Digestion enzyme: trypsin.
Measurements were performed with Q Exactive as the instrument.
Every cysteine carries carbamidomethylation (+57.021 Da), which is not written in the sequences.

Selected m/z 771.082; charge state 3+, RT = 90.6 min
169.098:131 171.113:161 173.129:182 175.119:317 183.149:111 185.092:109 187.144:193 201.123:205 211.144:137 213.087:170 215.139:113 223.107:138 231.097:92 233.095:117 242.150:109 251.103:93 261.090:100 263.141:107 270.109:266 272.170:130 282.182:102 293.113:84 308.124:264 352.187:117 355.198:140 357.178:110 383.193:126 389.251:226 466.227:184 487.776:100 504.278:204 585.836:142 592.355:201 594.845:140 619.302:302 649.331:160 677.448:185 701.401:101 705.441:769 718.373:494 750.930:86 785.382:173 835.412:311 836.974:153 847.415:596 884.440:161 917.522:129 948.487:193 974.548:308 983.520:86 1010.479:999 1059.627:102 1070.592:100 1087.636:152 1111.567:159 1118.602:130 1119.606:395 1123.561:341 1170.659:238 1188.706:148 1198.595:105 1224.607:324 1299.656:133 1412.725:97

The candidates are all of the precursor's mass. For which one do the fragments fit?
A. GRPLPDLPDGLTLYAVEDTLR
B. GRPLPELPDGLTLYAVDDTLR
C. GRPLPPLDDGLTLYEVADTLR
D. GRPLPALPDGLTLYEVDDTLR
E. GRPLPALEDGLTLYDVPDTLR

D fits best. b and y ion matches: 3 for A, 5 for B, 3 for C, 16 for D and 6 for E.

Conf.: very high
Fragment annotation: y1 at 175.12 | y3 at 389.25 | y4 at 504.28 | y5 at 619.30 | y6 at 718.37 | y7 at 847.42 | y8 at 1010.48 | y9 at 1123.56 | y10 at 1224.61 | b6 at 592.36 | b7 at 705.44 | b9 at 917.52 | b10 at 974.55 | b10²⁺ at 487.78 | b11 at 1087.64 | b12²⁺ at 594.85 | y20-H2O²⁺ at 1118.60 | b11-NH3 at 1070.59 | b12-H2O at 1170.66 | b12-H2O²⁺ at 585.84 | a7 at 677.45 | a11 at 1059.63 | int PA at 169.10 | int GL at 171.11 | int PL-CO at 183.15 | int PD-CO at 185.09 | int LT-CO at 187.14 | int PL at 211.14 | int PD at 213.09 | int LT at 215.14 | int PDG at 270.11 | int LPA at 282.18 | int YE at 293.11 | int LPDG at 383.19